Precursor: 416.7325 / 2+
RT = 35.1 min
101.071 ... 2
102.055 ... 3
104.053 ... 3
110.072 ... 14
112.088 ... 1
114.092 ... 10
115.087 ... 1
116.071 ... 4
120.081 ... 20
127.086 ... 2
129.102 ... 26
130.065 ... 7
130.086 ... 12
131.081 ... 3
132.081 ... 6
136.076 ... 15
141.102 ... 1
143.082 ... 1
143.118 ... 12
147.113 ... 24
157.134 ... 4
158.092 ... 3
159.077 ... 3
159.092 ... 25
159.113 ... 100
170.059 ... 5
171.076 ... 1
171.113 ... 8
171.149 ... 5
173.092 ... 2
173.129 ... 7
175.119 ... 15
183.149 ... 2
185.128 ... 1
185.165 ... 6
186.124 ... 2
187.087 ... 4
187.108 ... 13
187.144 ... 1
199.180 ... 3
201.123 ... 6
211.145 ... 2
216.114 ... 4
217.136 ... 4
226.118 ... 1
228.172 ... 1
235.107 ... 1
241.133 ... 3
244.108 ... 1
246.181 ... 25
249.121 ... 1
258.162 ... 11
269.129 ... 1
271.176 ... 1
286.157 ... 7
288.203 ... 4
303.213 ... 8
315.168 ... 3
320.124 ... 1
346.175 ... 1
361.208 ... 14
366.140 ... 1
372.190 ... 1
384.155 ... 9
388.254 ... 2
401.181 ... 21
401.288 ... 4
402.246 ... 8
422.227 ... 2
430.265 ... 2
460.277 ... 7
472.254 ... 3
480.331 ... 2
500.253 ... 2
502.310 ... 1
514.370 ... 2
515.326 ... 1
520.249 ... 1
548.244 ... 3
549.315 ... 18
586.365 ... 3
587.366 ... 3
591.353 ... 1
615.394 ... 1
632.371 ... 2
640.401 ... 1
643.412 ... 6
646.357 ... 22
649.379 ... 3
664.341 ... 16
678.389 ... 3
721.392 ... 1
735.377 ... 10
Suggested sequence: SVWVDVK
Estimated confidence: secure
Molecular formula: C39H61N9O11 | Calculated monoisotopic mass: 831.4491 Da | Precursor mass error: +1.7 ppm | Explained intensity: 46% | Source protein: Complement C3 (C3, Q2UVX4) | Residues: 548-554 | Organism: Bos taurus | Observed mass: 831.450 Da | Termini: one end was not made by the enzyme | Residues the ladder does not order: S1-V2
Annotated peaks: 147.113 is y1 | 246.181 is y2 | 361.208 is y3 | 460.277 is y4 | 646.357 is y5 | 187.108 is b2 | 472.254 is b4 | 129.102 is y1-H2O | 130.086 is y1-NH3 | 228.172 is y2-H2O | 315.168 is y5-NH3++ | 159.113 is a2 | 401.181 is int WVD | 500.253 is int VWVD | 159.092 is imm W

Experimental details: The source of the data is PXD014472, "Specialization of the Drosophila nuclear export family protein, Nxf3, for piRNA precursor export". Organism(s): Drosophila melanogaster. The sample was digested using trypsin. Spectra were recorded on Q Exactive HF using HCD fragmentation.